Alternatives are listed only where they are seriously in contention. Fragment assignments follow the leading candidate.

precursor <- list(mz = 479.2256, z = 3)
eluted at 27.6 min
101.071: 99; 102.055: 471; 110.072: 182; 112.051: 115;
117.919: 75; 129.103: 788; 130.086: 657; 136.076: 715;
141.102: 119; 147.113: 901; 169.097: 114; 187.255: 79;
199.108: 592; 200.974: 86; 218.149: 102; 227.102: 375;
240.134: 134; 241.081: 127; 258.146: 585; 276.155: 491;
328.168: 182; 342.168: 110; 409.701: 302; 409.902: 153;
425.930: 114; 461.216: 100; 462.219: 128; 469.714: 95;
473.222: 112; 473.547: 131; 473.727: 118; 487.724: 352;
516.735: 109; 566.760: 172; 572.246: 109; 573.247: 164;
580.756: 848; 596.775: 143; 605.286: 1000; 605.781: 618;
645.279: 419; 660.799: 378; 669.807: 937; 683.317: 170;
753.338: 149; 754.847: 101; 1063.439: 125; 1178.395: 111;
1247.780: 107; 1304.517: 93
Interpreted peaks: 147.113 [y1+], 276.155 [y2+], 462.219 [y4+], 753.338 [y6+], 605.286 [y9++], 669.807 [y10++], 227.102 [b2+], 683.317 [b5+], 342.168 [b5++], 487.724 [b7++], 580.756 [b9++], 645.279 [b10++], 129.103 [y1-H2O+], 130.086 [y1-NH3+], 258.146 [y2-H2O+], 573.247 [y5-NH3+], 596.775 [y9-NH3++], 660.799 [y10-H2O++], 572.246 [b9-NH3++], 199.108 [a2+], 473.222 [parent-H2O+++], 473.547 [parent-NH3+++], 101.071 [imm Q], 102.055 [imm E], 110.072 [imm H], 136.076 [imm Y]
Rank 1: PEYRHYQGEEK - 99%
Formula: C63H90N18O21; Calculated monoisotopic mass: 1434.6528 Da; Bond coverage: 6 of 10; Protein: General transcription factor IIF subunit 2 (GTF2F2, P13984); Location: 237-247; Measured neutral mass: 1434.655 Da

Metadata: This sample is of Homo sapiens origin. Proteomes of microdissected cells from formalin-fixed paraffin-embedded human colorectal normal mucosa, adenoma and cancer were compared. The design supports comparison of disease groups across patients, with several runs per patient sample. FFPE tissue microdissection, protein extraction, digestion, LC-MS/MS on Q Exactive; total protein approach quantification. Protease for the digest: trypsin. For these spectra the fragmentation method was HCD.